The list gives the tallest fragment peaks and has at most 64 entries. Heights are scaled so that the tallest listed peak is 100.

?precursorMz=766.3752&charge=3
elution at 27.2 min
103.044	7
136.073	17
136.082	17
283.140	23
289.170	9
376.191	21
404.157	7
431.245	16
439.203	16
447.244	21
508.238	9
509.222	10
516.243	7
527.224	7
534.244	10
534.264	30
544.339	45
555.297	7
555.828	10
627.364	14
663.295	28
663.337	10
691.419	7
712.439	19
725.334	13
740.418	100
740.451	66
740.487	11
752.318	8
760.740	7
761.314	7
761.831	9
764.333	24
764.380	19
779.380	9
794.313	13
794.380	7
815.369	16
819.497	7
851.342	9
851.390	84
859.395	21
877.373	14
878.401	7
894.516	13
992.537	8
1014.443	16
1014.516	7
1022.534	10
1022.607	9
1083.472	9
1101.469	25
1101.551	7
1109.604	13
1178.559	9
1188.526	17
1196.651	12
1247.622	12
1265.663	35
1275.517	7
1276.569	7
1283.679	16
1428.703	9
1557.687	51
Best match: LPYGLPVPGQSSSYSTESASGGR
ID confidence: confident
Intensity explained: 59%
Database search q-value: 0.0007
Fragment annotation: imm. Y = 136.073; internal PGQ = 283.140; y3 = 289.170; y4 = 376.191; b4 = 431.245; y5 = 447.244; y6-H2O = 516.243; y6 = 534.264; y7 = 663.295; a7 = 712.439; b7 = 740.418; y8 = 764.333; b8-H2O = 819.497; y9 = 851.390; y18++ = 877.373; b9 = 894.516; y10 = 1014.443; b10 = 1022.534; y11-H2O = 1083.472; y11 = 1101.469; b11 = 1109.604; y12 = 1188.526; b12 = 1196.651; b13-H2O = 1265.663; y13 = 1275.517; b13 = 1283.679; b14-H2O = 1428.703; y16 = 1557.687

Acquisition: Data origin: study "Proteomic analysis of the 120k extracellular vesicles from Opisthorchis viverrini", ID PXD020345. Material from Opisthorchis viverrini was analysed. Sample details: material: 120k extracellular vesicles from adult worm excretory/secretory products; medium: RPMI 1640 with 1% glucose; extract: intravesicular cargo proteins (sonication release); fraction: gel slice 2. Peptides were generated by digestion with trypsin. The spectra were recorded on TripleTOF 6600.